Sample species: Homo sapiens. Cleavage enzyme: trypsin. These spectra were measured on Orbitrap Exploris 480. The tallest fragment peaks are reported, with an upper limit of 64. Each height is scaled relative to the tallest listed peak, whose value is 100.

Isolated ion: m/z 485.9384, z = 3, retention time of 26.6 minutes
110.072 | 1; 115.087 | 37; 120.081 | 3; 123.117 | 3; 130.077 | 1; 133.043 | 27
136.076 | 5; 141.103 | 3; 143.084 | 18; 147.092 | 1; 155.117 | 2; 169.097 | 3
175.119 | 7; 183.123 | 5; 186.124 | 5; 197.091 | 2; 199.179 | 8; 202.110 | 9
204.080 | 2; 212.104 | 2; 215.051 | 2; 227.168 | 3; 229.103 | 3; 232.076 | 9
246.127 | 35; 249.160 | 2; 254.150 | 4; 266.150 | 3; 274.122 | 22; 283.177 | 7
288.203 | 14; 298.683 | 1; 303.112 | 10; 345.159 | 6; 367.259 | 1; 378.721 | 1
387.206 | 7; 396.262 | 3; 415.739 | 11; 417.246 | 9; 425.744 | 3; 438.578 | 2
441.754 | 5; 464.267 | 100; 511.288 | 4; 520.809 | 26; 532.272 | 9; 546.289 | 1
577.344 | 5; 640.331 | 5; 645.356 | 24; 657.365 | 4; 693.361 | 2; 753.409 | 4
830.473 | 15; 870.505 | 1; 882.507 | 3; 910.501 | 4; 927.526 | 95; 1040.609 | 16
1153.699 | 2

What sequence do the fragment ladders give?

The 3+ precursor at m/z 485.9384 corresponds to a neutral mass of 1454.793 Da.

y series (read from the C-terminus; start 19.018, water plus a proton):
y1 175.119: +156.101 = R
y2 288.203: +113.084 = L/I
y3 417.246: +129.043 = E
y4 532.272: +115.026 = D
y5 645.356: +113.084 = L/I
y6 830.473: +185.117 = K(+57.02)
y7 927.526: +97.053 = P
y8 1040.609: +113.083 = L/I
y9 1153.699: +113.090 = L/I
MH+ minus the last y ion: 302.10 = a stretch of undetermined residues

These steps get as far as {302.10}LLPK[Carbamidomethyl]LDELR, leaving the gaps open. Any L could be I.

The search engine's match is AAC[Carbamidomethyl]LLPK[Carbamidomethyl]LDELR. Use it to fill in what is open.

302.10 Da is AAC[Carbamidomethyl], whose residues add up to 302.105.
The whole peptide comes to 1454.792 Da, against 1454.793 measured.

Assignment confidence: probable
Ion assignments: 175.119 (y1+) | 288.203 (y2+) | 417.246 (y3+) | 532.272 (y4+) | 645.356 (y5+) | 830.473 (y6+) | 415.739 (y6++) | 927.526 (y7+) | 464.267 (y7++) | 1040.609 (y8+) | 520.809 (y8++) | 1153.699 (y9+) | 657.365 (y10++) | 438.578 (y10+++) | 303.112 (b3+) | 910.501 (y7-NH3+) | 115.087 (a2+) | 204.080 (internal AC[Carbamidomethyl]-CO) | 232.076 (internal AC[Carbamidomethyl]) | 246.127 (internal C[Carbamidomethyl]L-CO) | 274.122 (internal C[Carbamidomethyl]L) | 283.177 (internal PK[Carbamidomethyl]) | 345.159 (internal AC[Carbamidomethyl]L) | 387.206 (internal C[Carbamidomethyl]LL) | 396.262 (internal LPK[Carbamidomethyl]) | 511.288 (internal PK[Carbamidomethyl]LD) | 640.331 (internal PK[Carbamidomethyl]LDE) | 753.409 (internal PK[Carbamidomethyl]LDEL) | 133.043 (imm(C(cam)))